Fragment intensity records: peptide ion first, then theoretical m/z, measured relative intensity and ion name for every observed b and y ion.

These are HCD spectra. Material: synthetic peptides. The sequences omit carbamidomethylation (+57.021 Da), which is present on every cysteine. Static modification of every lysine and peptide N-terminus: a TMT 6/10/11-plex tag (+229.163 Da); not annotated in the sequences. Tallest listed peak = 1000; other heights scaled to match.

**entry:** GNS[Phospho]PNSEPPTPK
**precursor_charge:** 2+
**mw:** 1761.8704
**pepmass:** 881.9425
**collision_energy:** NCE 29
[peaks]
  287.192:40 b1
  376.276:30 y1
  401.235:50 b2
  473.328:550 y2
  568.233:100 b3
  574.376:50 y3
  671.429:70 y4
  768.482:1000 y5
  779.329:40 b5
  984.556:30 y7
  995.403:250 b7
  1195.652:350 y9
  1290.557:30 b10
END

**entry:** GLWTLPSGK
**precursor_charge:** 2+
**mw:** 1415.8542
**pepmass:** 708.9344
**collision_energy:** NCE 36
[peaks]
  287.192:150 b1
  376.276:70 y1
  400.276:270 b2
  433.297:80 y2
  520.329:50 y3
  586.355:230 b3
  617.382:1000 y4
  687.403:450 b4
  730.466:210 y5
  800.487:370 b5
  831.514:200 y6
  984.572:20 b7
  1017.593:130 y7
  1041.593:10 b8
  1130.677:30 y8
END

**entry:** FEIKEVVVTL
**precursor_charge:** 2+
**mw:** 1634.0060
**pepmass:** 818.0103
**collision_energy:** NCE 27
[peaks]
  233.150:40 y2
  332.218:10 y3
  377.239:30 b1
  506.281:30 b2
  553.337:70 b5++
  602.871:220 b6++
  619.365:20 b3
  652.405:610 b7++
  701.939:1000 b8++
  752.463:510 b9++
  1016.655:10 y7
  1129.739:10 y8
  1204.734:10 b6
  1303.803:20 b7
  1402.871:10 b8
END

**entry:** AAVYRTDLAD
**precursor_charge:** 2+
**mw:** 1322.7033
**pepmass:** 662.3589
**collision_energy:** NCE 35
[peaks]
  134.045:20 y1
  205.082:60 y2
  301.207:120 b1
  372.244:100 b2
  395.742:90 b5++
  446.266:20 b6++
  471.313:220 b3
  503.780:1000 b7++
  560.322:180 b8++
  595.840:250 b9++
  634.376:90 b4
  690.342:10 y6
  853.405:30 y7
  952.473:20 y8
  1006.552:10 b7
  1023.511:60 y9
END

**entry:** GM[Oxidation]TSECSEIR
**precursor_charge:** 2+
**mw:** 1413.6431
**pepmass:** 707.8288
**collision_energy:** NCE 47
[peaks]
  175.119:960 y1
  287.192:260 b1
  288.203:1000 y2
  434.227:30 b2
  504.278:90 y4
  535.275:30 b3
  622.307:40 b4
  664.308:220 y5
  751.349:40 b5
  793.351:70 y6
  880.383:520 y7
  981.431:110 y8
END

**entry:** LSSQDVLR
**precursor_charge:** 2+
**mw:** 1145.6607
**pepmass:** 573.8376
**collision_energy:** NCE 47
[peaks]
  175.119:1000 y1
  288.203:120 y2
  343.254:260 b1
  387.271:480 y3
  430.286:190 b2
  502.298:40 y4
  517.318:150 b3
  630.357:20 y5
  645.377:130 b4
  717.389:30 y6
  760.404:780 b5
  804.421:100 y7
  859.472:40 b6
END

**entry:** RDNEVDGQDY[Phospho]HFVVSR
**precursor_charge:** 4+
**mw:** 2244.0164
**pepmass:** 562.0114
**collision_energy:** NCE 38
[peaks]
  175.119:180 y1
  251.153:90 b2++
  262.151:90 y2
  308.174:30 b3++
  361.219:260 y3
  372.711:190 y6++
  422.230:30 b5++
  460.288:460 y4
  479.743:490 b6++
  494.226:270 y7++
  501.298:30 b2
  508.254:70 b7++
  546.896:200 b11+++
  551.740:50 y8++
  572.283:220 b8++
  595.919:60 b12+++
  607.356:660 y5
  629.797:1000 b9++
  644.280:80 y10++
  701.793:30 y11++
  744.415:110 y6
  751.312:240 b10++
  819.841:40 b11++
  843.452:30 b5
  958.479:30 b6
  987.445:20 y7
  1102.472:30 y8
END

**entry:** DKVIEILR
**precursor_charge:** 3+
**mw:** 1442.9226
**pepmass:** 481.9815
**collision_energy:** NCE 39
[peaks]
  175.119:500 y1
  288.203:30 y2
  345.197:110 b1
  351.731:80 b2++
  401.265:200 b3++
  457.807:230 b4++
  522.329:1000 b5++
  530.330:60 y4
  550.374:180 y7++
  578.871:310 b6++
  635.413:120 b7++
  643.414:290 y5
  742.482:40 y6
  1043.650:20 b5
END

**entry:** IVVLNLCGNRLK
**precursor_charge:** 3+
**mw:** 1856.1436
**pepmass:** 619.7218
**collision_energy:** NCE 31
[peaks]
  343.254:400 b1
  376.276:360 y1
  408.766:80 y5++
  442.323:190 b2
  488.782:50 y6++
  489.360:240 y2
  541.391:220 b3
  545.324:60 y7++
  602.345:110 y8++
  654.475:200 b4
  658.887:160 y9++
  684.903:240 b10++
  708.421:410 y10++
  741.445:120 b11++
  757.956:1000 y11++
  816.525:40 y5
  881.602:140 b6
  976.556:40 y6
  1041.633:80 b7
  1098.654:30 b8
  1203.683:60 y8
  1316.767:40 y9
  1415.835:30 y10
END

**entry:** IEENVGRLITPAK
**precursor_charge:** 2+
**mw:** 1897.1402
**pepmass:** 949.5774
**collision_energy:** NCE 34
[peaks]
  343.254:460 b1
  376.276:921 y1
  447.313:66 y2
  472.297:250 b2
  542.856:53 y8++
  544.366:1000 y3
  592.390:79 y9++
  601.339:171 b3
  627.374:66 b9++
  645.413:474 y4
  649.411:303 y10++
  677.898:92 b10++
  713.933:460 y11++
  715.382:224 b4
  758.497:105 y5
  761.943:132 b12++
  814.451:158 b5
  1027.573:132 b7
  1084.704:92 y8
  1140.657:53 b8
  1253.741:118 b9
  1297.815:105 y10
  1354.789:105 b10
  1522.879:66 b12
  1555.901:105 y12
END

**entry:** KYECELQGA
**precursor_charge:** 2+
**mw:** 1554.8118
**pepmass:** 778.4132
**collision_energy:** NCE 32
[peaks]
  147.076:20 y2
  275.135:50 y3
  520.286:100 b4++
  584.807:1000 b5++
  587.428:60 b1
  641.349:590 b6++
  705.379:700 b7++
  733.889:180 b8++
  750.491:20 b2
  879.534:50 b3
  1039.565:20 b4
  1168.607:130 b5
  1281.691:70 b6
END